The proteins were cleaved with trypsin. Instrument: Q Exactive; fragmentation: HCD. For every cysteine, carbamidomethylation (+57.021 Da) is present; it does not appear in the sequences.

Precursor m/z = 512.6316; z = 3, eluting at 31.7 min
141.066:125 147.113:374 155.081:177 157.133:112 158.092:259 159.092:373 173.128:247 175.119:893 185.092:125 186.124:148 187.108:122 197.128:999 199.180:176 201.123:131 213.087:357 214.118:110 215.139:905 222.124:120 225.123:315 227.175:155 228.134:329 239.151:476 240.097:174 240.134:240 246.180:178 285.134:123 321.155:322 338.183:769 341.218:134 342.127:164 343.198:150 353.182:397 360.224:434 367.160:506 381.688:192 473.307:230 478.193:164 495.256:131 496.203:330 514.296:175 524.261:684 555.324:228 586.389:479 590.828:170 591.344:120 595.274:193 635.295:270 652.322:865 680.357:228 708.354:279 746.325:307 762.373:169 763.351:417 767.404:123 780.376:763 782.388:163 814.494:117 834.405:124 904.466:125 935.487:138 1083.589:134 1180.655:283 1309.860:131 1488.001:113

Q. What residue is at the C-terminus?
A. Residue: lysine (K).

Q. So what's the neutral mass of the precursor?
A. Mass (neutral) 1534.873 Da, computed as (m/z − 1.00728) × 3.

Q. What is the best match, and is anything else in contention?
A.
- VQKPGPDEVLINVK: very high, 99%

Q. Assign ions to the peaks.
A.
ion	m/z
y1	147.11
b2	228.13
y2	246.18
y3-NH3	343.20
b7-NH3++	353.18
y3	360.22
y4	473.31
y5	586.39
y11++	590.83
y7	814.49
b8-NH3	834.41
y10	1083.59
y11	1180.66

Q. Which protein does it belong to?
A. alcohol dehydrogenase (MMYC01_200737, A0A175WGF1), residues 29 to 42.

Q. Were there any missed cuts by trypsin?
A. Missed cleavages: none.